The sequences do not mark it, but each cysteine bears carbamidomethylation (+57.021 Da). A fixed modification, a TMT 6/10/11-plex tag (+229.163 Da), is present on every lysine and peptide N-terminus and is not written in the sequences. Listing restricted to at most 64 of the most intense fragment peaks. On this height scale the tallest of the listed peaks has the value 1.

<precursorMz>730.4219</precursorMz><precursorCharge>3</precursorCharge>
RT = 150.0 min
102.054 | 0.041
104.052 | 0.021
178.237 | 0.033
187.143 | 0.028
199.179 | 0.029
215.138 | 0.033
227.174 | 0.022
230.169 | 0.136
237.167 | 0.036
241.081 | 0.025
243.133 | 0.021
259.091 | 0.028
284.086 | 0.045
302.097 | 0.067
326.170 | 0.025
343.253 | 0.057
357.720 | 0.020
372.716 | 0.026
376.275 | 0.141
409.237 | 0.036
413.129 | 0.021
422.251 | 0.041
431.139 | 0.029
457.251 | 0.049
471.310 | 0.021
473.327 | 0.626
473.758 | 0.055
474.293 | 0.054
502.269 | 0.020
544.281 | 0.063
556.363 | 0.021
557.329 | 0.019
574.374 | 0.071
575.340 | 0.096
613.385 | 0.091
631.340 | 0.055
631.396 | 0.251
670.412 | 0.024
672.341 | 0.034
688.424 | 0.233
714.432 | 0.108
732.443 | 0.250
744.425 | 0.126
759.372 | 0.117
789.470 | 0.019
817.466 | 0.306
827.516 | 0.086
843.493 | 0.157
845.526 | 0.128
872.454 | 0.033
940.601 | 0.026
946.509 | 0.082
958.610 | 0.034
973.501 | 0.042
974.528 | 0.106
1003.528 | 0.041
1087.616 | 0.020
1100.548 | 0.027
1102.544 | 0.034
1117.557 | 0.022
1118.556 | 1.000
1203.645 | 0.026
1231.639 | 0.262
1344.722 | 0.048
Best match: IMTLEEGDIILTGTPK (confidence 0.99)
PTMs: only the fixed ones
Calculated monoisotopic mass: 2188.2431 Da
Precursor error: +0.4 ppm
Matched intensity: 81%
Backbone bonds with an ion: 15 of 15
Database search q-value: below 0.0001
Peak identities:
imm. E: 102.054
imm. M: 104.052
internal TL-CO: 187.143
internal II-CO: 199.179
internal TL: 215.138
internal II: 227.174
tag ion: 230.169
y2(2+): 237.167
internal EE-H2O: 241.081
internal LE: 243.133
internal EE: 259.091
internal EGD-H2O: 284.086
internal EGD: 302.097
b1: 343.253
y5-H2O(2+): 357.720
y1: 376.275
internal EEGD: 431.139
y2: 473.327
b2: 474.293
y3-H2O: 556.363
b3-H2O: 557.329
y3: 574.374
b3: 575.340
y4-H2O: 613.385
y4: 631.396
b4-H2O: 670.412
b4: 688.424
y5-H2O: 714.432
y5: 732.443
a5: 789.470
b5: 817.466
y6-H2O: 827.516
y6: 845.526
y7-H2O: 940.601
b6: 946.509
y7: 958.610
b7: 1003.528
b8-H2O: 1100.548
b8: 1118.556
a9: 1203.645
b9: 1231.639
b10: 1344.722

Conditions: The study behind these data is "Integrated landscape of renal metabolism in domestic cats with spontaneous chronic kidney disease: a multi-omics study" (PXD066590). Species of origin: Felis catus. Sample conditions: material: kidney cortex. Peptides were produced with trypsin as the protease. Mass spectrometer used: Orbitrap Fusion Lumos.